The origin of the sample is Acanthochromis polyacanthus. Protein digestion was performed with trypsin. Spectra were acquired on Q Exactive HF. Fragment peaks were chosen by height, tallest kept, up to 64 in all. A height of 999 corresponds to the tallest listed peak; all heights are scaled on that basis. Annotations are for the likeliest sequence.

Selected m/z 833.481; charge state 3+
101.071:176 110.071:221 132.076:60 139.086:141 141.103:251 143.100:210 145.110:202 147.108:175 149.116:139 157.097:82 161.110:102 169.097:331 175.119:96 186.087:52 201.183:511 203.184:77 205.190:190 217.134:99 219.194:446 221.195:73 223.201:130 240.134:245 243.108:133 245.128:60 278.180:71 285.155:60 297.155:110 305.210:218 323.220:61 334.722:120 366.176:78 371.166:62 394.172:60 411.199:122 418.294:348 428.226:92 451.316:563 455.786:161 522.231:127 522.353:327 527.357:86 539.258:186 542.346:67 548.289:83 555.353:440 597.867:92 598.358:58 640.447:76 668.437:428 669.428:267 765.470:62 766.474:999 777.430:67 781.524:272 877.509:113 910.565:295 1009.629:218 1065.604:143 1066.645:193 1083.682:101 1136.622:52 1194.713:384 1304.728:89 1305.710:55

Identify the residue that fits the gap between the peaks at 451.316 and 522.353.
The step is 71.037; alanine (A) has residue mass 71.037 and matches it.

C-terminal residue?
Lysine, K.

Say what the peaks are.
451.32 -> y1 +K(itraq8); 522.35 -> y2 +A; 669.43 -> y3 +F; 766.47 -> y4 +P; 1065.60 -> y7 +GNQ; 1136.62 -> y8 +A; 1304.73 -> y10 +PA; 418.29 -> b1 +(itraq8)-L; 555.35 -> b2 +H; 278.18 -> b2(2+); 668.44 -> b3 +I; 334.72 -> b3(2+); 781.52 -> b4 +I; 910.57 -> b5 +E; 455.79 -> b5(2+); 1009.63 -> b6 +V; 1066.65 -> b7 +G; 1194.71 -> b8 +Q; 597.87 -> b8(2+); 877.51 -> y5-17; 527.36 -> a2; 640.45 -> a3; 141.10 -> int PA-28; 157.10 -> int VG; 169.10 -> int PA; 186.09 -> int GQ; 217.13 -> int PF-28; 240.13 -> int PAA; 243.11 -> int NQ; 245.13 -> int PF; 285.16 -> int VGQ; 297.16 -> int QPA; 371.17 -> int AGNQ; 411.20 -> int PAAGN; 539.26 -> int PAAGNQ; 101.07 -> immonium Q; 110.07 -> immonium H; 305.21 -> intact tag

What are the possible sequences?
#1 (itraq8)-LHIIEVGQPAAGNQPFAK(itraq8) (very strong)

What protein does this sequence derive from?
Clathrin heavy chain (A0A3Q1EIR1), residues 228 to 245; it is shared, with other genes numbering 2.

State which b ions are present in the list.
b1, b2, b3, b4, b5, b6, b7 and b8.

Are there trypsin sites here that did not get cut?
None present.